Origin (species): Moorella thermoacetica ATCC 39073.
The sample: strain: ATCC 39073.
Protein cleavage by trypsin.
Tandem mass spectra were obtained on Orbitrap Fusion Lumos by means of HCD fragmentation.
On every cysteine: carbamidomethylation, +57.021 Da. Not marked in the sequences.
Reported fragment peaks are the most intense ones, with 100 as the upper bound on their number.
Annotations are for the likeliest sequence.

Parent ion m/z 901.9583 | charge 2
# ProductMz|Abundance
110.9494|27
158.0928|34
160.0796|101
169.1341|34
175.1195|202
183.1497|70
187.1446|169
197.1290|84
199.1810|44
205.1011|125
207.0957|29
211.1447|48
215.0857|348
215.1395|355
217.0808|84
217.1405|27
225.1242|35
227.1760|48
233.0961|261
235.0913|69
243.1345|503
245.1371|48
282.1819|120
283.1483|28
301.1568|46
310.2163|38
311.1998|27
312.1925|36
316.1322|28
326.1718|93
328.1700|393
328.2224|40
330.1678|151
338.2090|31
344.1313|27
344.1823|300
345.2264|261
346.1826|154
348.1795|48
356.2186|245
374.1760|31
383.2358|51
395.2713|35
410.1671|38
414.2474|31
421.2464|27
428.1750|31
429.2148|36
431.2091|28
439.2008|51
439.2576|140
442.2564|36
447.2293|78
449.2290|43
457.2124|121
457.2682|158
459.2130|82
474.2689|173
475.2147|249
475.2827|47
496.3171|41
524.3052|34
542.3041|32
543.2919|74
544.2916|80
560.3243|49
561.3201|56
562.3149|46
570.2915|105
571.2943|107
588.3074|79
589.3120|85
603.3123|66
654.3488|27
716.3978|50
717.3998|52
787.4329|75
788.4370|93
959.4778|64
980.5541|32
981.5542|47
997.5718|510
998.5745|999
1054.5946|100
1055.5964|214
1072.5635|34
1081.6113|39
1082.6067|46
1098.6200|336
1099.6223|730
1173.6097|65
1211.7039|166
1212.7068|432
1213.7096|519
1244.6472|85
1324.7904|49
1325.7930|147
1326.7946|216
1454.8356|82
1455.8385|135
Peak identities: 158.0928 y1-NH3, 175.1195 y1, 217.0808 b2, 428.1750 b4-H2O, 959.4778 y7, 1072.5635 y8, 1173.6097 y9, 1244.6472 y10
Matches: {"ESQTLATITFQNFFR": "strong, 90%"}
Formula: C82H123N21O25
Calculated monoisotopic mass: 1801.8999 Da
Matched intensity: 5%
Residues whose order the peaks leave open: E1-S2, Q3-L5, T9-F14